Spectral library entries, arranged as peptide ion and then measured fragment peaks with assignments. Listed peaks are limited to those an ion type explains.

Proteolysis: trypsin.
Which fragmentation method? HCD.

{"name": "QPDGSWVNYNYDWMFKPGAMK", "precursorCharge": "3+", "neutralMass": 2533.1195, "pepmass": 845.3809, "peakList": [[101.071, 56, "a(1)"], [104.053, 107, "immonium M"], [120.081, 133, "immonium F"], [129.102, 426, "y(1)-H2O"], [130.086, 135, "y(1)-NH3"], [136.076, 925, "immonium Y"], [145.061, 36, "int(GS)"], [147.113, 189, "y(1)"], [155.082, 36, "int(PG)"], [159.092, 803, "immonium W"], [173.056, 50, "int(DG)"], [208.108, 51, "b(2)-H2O"], [209.092, 264, "b(2)-NH3"], [214.119, 97, "int(VN)"], [226.119, 146, "b(2)"], [242.077, 115, "int(DGS-H2O)"], [250.119, 224, "int(NY-CO)"], [258.160, 77, "int(WV-CO)"], [260.088, 50, "int(DGS)"], [274.119, 89, "int(SW)"], [276.171, 114, "int(FK)"], [278.114, 303, "int(NY)"], [278.153, 105, "y(2)"], [286.155, 37, "int(WV)"], [290.132, 31, "int(WM-CO)"], [302.114, 82, "int(DW)"], [318.127, 39, "int(WM)"], [324.119, 117, "b(3)-NH3"], [349.190, 40, "y(3)"], [354.214, 34, "int(KPGA)"], [357.160, 113, "int(PGAM)"], [381.140, 113, "b(4)-NH3"], [392.157, 68, "int(NYN)"], [393.138, 63, "int(NYD)"], [400.198, 40, "int(WVN)"], [406.212, 65, "y(4)"], [433.154, 68, "int(DWM)"], [465.173, 45, "int(YDW)"], [467.190, 52, "b(5)-H2O"], [468.172, 170, "b(5)-NH3"], [503.265, 999, "y(5)"], [548.278, 41, "y(9)++"], [580.222, 32, "int(DWMF)"], [631.360, 249, "y(6)"], [653.272, 130, "b(6)-H2O"], [752.339, 144, "b(7)-H2O"], [770.350, 37, "b(7)"], [778.429, 272, "y(7)"], [866.379, 236, "b(8)-H2O"], [882.898, 36, "y(14)++"], [883.398, 61, "y(14)++ 13C"], [909.469, 254, "y(8)"], [1029.440, 78, "b(9)-H2O"], [1095.549, 194, "y(9)"], [1143.487, 93, "b(10)-H2O"], [1210.575, 159, "y(10)"], [1211.579, 171, "y(10) 13C"], [1373.638, 83, "y(11)"], [1374.642, 94, "y(11) 13C"], [1421.578, 103, "b(12)-H2O"], [1422.578, 128, "b(12)-H2O 13C"], [1487.681, 55, "y(12)"], [1488.686, 86, "y(12) 13C"]]}
Confidence in the match: firm, 99%

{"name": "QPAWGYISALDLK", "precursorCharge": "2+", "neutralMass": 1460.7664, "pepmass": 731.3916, "peakList": [[101.071, 56, "a(1)"], [129.102, 366, "y(1)-H2O"], [130.086, 243, "y(1)-NH3"], [136.076, 140, "immonium Y"], [141.102, 55, "int(PA-CO)"], [147.113, 521, "y(1)"], [159.078, 40, "int(SA)"], [159.092, 999, "immonium W"], [169.097, 68, "int(PA)"], [173.129, 58, "int(IS-CO)"], [183.113, 40, "int(IS-H2O)"], [198.124, 53, "a(2)"], [201.124, 83, "int(IS)"], [208.108, 404, "b(2)-H2O"], [209.092, 182, "b(2)-NH3"], [221.093, 48, "int(GY)"], [226.119, 63, "b(2)"], [229.119, 57, "int(LD)"], [230.129, 240, "int(AW-CO)"], [244.108, 50, "int(WG)"], [254.150, 43, "int(ISA-H2O)"], [258.124, 169, "int(AW)"], [260.197, 678, "y(2)"], [272.161, 57, "int(ISA)"], [279.145, 89, "b(3)-H2O"], [280.129, 130, "b(3)-NH3"], [297.156, 94, "b(3)"], [300.156, 94, "int(ALD)"], [315.147, 109, "int(AWG)"], [357.214, 32, "y(3)-H2O"], [375.224, 267, "y(3)"], [387.188, 204, "int(SALD)"], [407.171, 70, "int(WGY)"], [421.208, 33, "int(GYIS)"], [435.224, 34, "int(YISA)"], [465.223, 37, "b(4)-H2O"], [466.209, 168, "b(4)-NH3"], [478.208, 50, "int(AWGY)"], [488.310, 155, "y(4)"], [522.244, 41, "b(5)-H2O"], [523.230, 504, "b(5)-NH3"], [559.347, 134, "y(5)"], [646.378, 518, "y(6)"], [685.309, 138, "b(6)-H2O"], [686.295, 50, "b(6)-NH3"], [722.386, 519, "precursor-H2O++"], [759.462, 359, "y(7)"], [798.397, 122, "b(7)-H2O"], [885.427, 144, "b(8)-H2O"], [922.524, 208, "y(8)"], [956.460, 246, "b(9)-H2O"], [961.534, 41, "y(9)-H2O"], [979.546, 859, "y(9)"], [1069.545, 124, "b(10)-H2O"], [1165.626, 146, "y(10)"], [1184.573, 823, "b(11)-H2O"], [1236.665, 189, "y(11)"], [1297.662, 95, "b(12)-H2O"]]}
Confidence in the match: firm, 99%

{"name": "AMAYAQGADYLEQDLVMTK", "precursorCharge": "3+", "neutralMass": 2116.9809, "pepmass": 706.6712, "peakList": [[101.071, 217, "immonium Q"], [102.055, 166, "immonium E"], [104.053, 54, "immonium M"], [129.066, 98, "int(GA)"], [129.102, 216, "y(1)-H2O"], [130.086, 110, "y(1)-NH3"], [136.076, 999, "immonium Y"], [147.113, 213, "y(1)"], [175.090, 312, "a(2)"], [200.103, 70, "int(AQ)"], [201.124, 68, "int(DL-CO)"], [203.085, 237, "b(2)"], [207.113, 101, "int(AY-CO)"], [213.160, 39, "int(LV)"], [215.139, 56, "int(LE-CO)"], [229.119, 52, "int(DL)"], [233.095, 44, "int(MT)"], [235.108, 89, "int(AY)"], [243.134, 51, "int(LE)"], [244.093, 116, "int(QD)"], [248.161, 255, "y(2)"], [257.125, 55, "int(AQG)"], [274.122, 203, "b(3)"], [306.145, 57, "int(AYA)"], [328.187, 48, "int(DLV)"], [357.178, 74, "int(QDL)"], [361.195, 38, "y(3)-H2O"], [363.168, 44, "int(YAQ)"], [372.152, 77, "int(QGAD)"], [379.201, 339, "y(3)"], [408.718, 38, "y(7)-H2O++"], [409.190, 42, "a(4)"], [437.186, 64, "b(4)"], [456.245, 40, "int(QDLV)"], [478.270, 158, "y(4)"], [486.218, 54, "int(LEQD)"], [508.222, 58, "b(5)"], [591.353, 122, "y(5)"], [636.283, 60, "b(6)"], [693.301, 43, "b(7)"], [816.433, 38, "y(7)-H2O"], [817.416, 87, "y(7)-NH3"], [834.440, 166, "y(7)"], [879.366, 135, "b(9)"], [945.470, 82, "y(8)-H2O"], [963.482, 318, "y(8)"], [1042.431, 51, "b(10)"], [1076.567, 107, "y(9)"]]}
Confidence in the match: firm, 99%

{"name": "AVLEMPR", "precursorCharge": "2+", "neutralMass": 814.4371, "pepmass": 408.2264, "peakList": [[104.053, 14, "immonium M"], [143.118, 936, "a(2)"], [158.093, 27, "y(1)-NH3"], [171.113, 275, "b(2)"], [175.119, 121, "y(1)"], [215.139, 100, "int(LE-CO)"], [243.134, 129, "int(LE)"], [255.146, 242, "y(2)-NH3"], [272.172, 117, "y(2)"], [323.173, 13, "y(5)++"], [342.202, 11, "int(VLE)"], [386.187, 67, "y(3)-NH3"], [403.213, 383, "y(3)"], [514.244, 52, "y(4)-H2O"], [532.255, 471, "y(4)"], [627.332, 16, "y(5)-H2O"], [628.314, 18, "y(5)-NH3"], [645.340, 999, "y(5)"], [744.408, 23, "y(6)"]]}
Confidence in the match: firm, 99%

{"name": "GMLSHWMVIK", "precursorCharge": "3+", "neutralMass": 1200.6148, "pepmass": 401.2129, "peakList": [[104.053, 315, "immonium M"], [110.071, 689, "immonium H"], [129.102, 717, "y(1)-H2O"], [130.086, 766, "y(1)-NH3"], [147.113, 934, "y(1)"], [159.092, 207, "immonium W"], [161.075, 999, "a(2)"], [189.069, 197, "b(2)"], [242.187, 56, "y(2)-H2O"], [260.197, 340, "y(2)"], [320.172, 141, "int(LSH-H2O)"], [338.182, 229, "int(LSH)"], [359.265, 131, "y(3)"], [407.226, 574, "y(6)++"], [411.178, 220, "int(SHW)"], [417.197, 179, "int(WMV)"], [450.742, 387, "y(7)++"], [455.187, 121, "int(HWM)"], [490.305, 184, "y(4)"], [507.283, 124, "y(8)++"], [524.263, 175, "int(LSHW)"], [542.218, 233, "int(SHWM)"], [554.255, 256, "int(HWMV)"], [676.385, 486, "y(5)"], [813.445, 111, "y(6)"], [900.477, 139, "y(7)"]]}
Confidence in the match: firm, 99%

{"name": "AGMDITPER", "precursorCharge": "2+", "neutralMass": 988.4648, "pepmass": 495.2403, "peakList": [[101.071, 198, "a(2)"], [102.055, 74, "immonium E"], [104.053, 829, "immonium M"], [112.087, 77, "immonium R-NH3"], [129.066, 129, "b(2)"], [158.093, 87, "y(1)-NH3"], [175.119, 584, "y(1)"], [304.097, 126, "int(GMD)"], [357.173, 89, "y(6)-NH3++"], [375.134, 154, "b(4)"], [384.188, 163, "y(3)-NH3"], [401.215, 392, "y(3)"], [502.263, 608, "y(4)"], [615.347, 540, "y(5)"], [730.373, 999, "y(6)"], [861.412, 96, "y(7)"], [918.436, 122, "y(8)"]]}
Confidence in the match: firm, 99%